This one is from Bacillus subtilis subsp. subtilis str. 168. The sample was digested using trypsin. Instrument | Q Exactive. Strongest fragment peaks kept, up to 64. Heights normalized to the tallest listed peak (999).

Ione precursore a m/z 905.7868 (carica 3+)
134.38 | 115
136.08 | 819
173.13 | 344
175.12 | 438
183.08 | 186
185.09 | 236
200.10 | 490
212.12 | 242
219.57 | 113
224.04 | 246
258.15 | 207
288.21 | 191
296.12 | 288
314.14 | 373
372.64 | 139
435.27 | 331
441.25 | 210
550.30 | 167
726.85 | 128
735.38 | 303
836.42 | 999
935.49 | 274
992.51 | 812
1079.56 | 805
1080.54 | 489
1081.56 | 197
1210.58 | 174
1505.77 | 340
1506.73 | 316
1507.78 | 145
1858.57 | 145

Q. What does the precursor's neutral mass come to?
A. 2714.339 Da, from (m/z − 1.00728) × 3.

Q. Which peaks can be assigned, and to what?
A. 136.08 Y immonium | 175.12 y1 | 183.08 b2-NH3 | 185.09 internal-PS | 200.10 b2 | 258.15 internal-ISG | 288.21 y2 | 296.12 internal-PSE-H2O | 314.14 internal-PSE | 435.27 y3 | 441.25 b5 | 550.30 y4 | 735.38 y6 | 836.42 y7 | 935.49 y8 | 992.51 y9 | 1079.56 y10 | 1210.58 b11 | 1505.77 y14

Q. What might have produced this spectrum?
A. AQAGLFLAM(+15.99)QYPSEISGVTNADFLR - secure

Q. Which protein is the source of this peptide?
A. Vegetative protein 296 (sufC, P80866), residues 80 to 104.

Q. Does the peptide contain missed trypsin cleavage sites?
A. Missed sites: 0.

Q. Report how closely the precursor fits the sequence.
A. The m/z calculates to 905.7864, so the error is +0.4 ppm.

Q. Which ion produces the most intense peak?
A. m/z 836.42 = y7; the last 7 residues (TNADFLR), charge 1+.